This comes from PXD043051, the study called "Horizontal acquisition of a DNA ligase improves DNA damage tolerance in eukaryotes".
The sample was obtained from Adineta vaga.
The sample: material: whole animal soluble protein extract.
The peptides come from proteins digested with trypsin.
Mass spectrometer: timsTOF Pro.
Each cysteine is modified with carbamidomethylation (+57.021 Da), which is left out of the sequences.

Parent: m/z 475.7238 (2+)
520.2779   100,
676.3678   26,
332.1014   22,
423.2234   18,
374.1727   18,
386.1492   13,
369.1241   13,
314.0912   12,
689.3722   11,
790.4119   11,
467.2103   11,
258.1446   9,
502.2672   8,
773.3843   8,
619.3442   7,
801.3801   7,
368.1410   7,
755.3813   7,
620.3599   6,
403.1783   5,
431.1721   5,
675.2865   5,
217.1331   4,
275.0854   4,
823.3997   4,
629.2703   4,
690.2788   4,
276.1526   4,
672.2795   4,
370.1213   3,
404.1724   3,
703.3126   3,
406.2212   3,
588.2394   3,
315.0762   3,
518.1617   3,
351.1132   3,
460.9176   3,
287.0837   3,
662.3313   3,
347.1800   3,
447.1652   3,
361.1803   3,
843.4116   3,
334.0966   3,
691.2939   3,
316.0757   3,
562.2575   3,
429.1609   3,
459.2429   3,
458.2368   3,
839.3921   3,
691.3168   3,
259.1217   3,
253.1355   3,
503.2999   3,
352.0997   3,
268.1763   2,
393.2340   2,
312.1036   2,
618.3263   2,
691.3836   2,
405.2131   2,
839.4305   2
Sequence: CNGVPFEK (99%)
Elemental formula: C41H63N11O13S | Explained intensity: 61% | Bonds covered: 6 of 7 | Measured neutral mass: 949.433 Da | Residues the ladder does not order: E7-K8
Fragment annotation:
  258.14 y2-H2O
  275.09 b2
  276.15 y2
  314.09 b3-H2O
  315.08 b3-NH3
  332.10 b3
  374.17 int PFE
  403.18 a4
  405.21 y3-H2O
  423.22 y3
  431.17 b4
  467.21 parent-NH3++
  502.27 y4-H2O
  520.28 y4
  619.34 y5
  675.29 b6
  676.37 y6
  773.38 y7-NH3
  790.41 y7